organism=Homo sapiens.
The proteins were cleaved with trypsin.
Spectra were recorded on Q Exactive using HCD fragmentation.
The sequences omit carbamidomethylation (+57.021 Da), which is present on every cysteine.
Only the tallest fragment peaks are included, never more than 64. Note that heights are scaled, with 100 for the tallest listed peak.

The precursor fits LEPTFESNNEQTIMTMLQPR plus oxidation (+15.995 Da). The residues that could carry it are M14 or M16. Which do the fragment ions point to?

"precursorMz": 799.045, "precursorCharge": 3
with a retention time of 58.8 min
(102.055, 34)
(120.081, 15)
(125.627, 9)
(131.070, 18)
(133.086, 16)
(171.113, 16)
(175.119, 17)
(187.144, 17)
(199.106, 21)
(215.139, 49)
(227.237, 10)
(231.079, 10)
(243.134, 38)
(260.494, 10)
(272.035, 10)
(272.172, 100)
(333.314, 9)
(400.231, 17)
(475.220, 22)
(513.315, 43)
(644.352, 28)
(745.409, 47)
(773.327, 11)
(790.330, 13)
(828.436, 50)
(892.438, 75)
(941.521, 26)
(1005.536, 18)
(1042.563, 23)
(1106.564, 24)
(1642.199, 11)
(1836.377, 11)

Fits M14, not M16: y5 at 644.352 and y6 at 745.409. The site turns out to be M14: LEPTFESNNEQTIM(+15.99)TMLQPR.

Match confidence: 99%
Fragment ions: y1 +R = 175.119, y2 +P = 272.172, y3 +Q = 400.231, y4 +L = 513.315, y5 +M = 644.352, y6 +T = 745.409, y7 +M(+15.99) = 892.438, y9 +TI = 1106.564, b2 +LE = 243.134, y7-CH4SO = 828.436, y8-CH4SO = 941.521, a2 = 215.139, internal PT-CO = 171.113, internal PT = 199.106, internal EPTF = 475.220, immonium E = 102.055, immonium F = 120.081